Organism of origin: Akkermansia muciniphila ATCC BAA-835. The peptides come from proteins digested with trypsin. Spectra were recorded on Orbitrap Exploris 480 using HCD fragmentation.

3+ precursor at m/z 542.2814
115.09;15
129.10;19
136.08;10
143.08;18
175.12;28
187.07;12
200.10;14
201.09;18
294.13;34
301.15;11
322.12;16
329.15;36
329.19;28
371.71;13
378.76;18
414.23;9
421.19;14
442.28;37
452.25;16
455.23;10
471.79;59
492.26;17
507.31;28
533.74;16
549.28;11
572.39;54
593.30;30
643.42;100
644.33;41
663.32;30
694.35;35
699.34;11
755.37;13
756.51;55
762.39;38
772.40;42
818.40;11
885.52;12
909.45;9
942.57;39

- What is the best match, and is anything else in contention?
  VKDRGMMLTTYPGR (confidence 0.99)

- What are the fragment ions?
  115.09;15 [none]
129.10;19 [none]
136.08;10 [immonium Y]
143.08;18 [none]
175.12;28 [y1]
187.07;12 [none]
200.10;14 [none]
201.09;18 [none]
294.13;34 [none]
301.15;11 [none]
322.12;16 [none]
329.15;36 [none]
329.19;28 [y3]
371.71;13 [none]
378.76;18 [none]
414.23;9 [none]
421.19;14 [none]
442.28;37 [none]
452.25;16 [none]
455.23;10 [none]
471.79;59 [none]
492.26;17 [y4]
507.31;28 [none]
533.74;16 [none]
549.28;11 [none]
572.39;54 [none]
593.30;30 [y5]
643.42;100 [none]
644.33;41 [none]
663.32;30 [none]
694.35;35 [y6]
699.34;11 [y12++]
755.37;13 [none]
756.51;55 [none]
762.39;38 [none]
772.40;42 [none]
818.40;11 [b7]
885.52;12 [none]
909.45;9 [none]
942.57;39 [none]
Probably mixed in: AAGEIAGLKVR (2+, m/z 542.83): b2 143.08, b3 200.10, b4 329.15, y5 572.39, y6 643.42, y7 756.51, y9 942.57